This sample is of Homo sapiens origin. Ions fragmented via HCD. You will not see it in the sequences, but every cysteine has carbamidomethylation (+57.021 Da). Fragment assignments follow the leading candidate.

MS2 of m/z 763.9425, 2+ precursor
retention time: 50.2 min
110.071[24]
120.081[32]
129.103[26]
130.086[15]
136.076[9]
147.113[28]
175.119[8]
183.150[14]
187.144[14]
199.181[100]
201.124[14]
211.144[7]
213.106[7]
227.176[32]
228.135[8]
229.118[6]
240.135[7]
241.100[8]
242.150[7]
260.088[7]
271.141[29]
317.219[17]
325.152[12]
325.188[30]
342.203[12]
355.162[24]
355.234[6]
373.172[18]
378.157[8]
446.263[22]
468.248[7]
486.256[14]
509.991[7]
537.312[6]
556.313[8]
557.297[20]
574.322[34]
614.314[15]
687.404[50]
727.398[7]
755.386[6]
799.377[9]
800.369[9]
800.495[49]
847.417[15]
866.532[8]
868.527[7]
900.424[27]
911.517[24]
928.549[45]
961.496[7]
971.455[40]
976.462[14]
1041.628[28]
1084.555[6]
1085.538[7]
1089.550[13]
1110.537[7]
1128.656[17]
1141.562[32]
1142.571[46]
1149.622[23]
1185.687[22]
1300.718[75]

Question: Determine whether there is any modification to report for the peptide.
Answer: No reportable modification.

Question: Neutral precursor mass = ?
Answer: 1525.870 Da = 2 × (m/z − 1.00728).

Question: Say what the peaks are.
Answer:
y1 147.113
y3 317.219
y4 446.263
y5 574.322
y6 687.404
y7 800.495
y8 928.549
y9 1041.628
y10 1128.656
y11 1185.687
y12 1300.718
b2 227.176
b3 342.203
b5 486.256
b7 727.398
y1-H2O 129.103
y1-NH3 130.086
y5-H2O 556.313
y5-NH3 557.297
y8-NH3 911.517
b5-H2O 468.248
a2 199.181
internal-SL 201.124
internal-LD 229.118
internal-LQ 242.150
internal-DGS 260.088
internal-LQL 355.234
internal-LDGS 373.172

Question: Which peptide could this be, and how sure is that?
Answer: {"ILDGSLQLIQEGLK": 0.99}

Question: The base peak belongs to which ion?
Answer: Assignment for m/z 199.181: a2, i.e. the first 2 residues (IL), charge 1+, minus CO.

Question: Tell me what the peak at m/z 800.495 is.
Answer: At m/z 800.495: y7, corresponding to the last 7 residues (LIQEGLK), charge 1+.

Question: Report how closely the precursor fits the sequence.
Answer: The calculated m/z is 763.9431, so the error is -0.7 ppm.

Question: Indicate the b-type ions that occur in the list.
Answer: b2, b3, b5 and b7.